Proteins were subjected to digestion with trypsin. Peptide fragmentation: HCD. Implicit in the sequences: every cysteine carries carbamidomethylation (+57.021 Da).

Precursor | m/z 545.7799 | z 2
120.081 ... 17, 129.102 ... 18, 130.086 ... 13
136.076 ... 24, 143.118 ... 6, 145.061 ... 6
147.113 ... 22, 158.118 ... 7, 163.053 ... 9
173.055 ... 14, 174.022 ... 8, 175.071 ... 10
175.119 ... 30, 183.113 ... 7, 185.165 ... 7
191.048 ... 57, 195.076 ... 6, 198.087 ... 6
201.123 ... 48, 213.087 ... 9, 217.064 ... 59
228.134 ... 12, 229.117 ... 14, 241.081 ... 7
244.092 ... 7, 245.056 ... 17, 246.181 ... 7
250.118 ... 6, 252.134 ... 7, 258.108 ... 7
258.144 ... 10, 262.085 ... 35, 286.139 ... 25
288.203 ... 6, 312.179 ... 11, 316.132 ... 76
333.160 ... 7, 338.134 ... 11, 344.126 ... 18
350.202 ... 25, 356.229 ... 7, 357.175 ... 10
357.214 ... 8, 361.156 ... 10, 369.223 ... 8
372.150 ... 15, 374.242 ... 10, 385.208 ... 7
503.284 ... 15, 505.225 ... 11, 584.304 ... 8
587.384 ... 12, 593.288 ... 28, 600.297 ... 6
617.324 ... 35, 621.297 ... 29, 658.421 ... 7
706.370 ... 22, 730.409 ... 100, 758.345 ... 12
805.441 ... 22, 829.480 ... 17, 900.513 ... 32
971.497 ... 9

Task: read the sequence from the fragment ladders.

The precursor's neutral mass is 1089.545 Da, given m/z 545.7799 and charge 2+.

y ladder, read from the C-terminal end, beginning with water plus a proton (19.018):
y1 147.113: +128.095 = K
y2 246.181: +99.068 = V
y3 374.242: +128.061 = Q
y4 503.284: +129.042 = E
y5 617.324: +114.040 = N
y6 730.409: +113.085 = L/I
y7 829.480: +99.071 = V
y8 900.513: +71.033 = A
From: last y ion; to: whole peptide (MH+); difference: 190.04 = M(+15.99) with the terminal +43.01

b ladder (N-terminus first), start = proton (1.007):
b1 191.048: +190.041 = M(+15.99) with the terminal +43.01
b2 262.085: +71.037 = A
b3 361.156: +99.071 = V

Result: [Carbamyl]-M[Oxidation]AVLNEQVK, 1089.549 Da (calculated). The mass differences alone cannot distinguish L from I.

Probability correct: 99%
Fragment matches:
y1	147.113
y2	246.181
y3	374.242
y4	503.284
y5	617.324
y6	730.409
y7	829.480
y8	900.513
b1	191.048
b2	262.085
b3	361.156
y1-H2O	129.102
y1-NH3	130.086
y3-H2O	356.229
y3-NH3	357.214
y5-NH3	600.297
b2-CH4SO	198.087
a1	163.053
a3	333.160
internal LNE	357.175
internal NEQ	372.150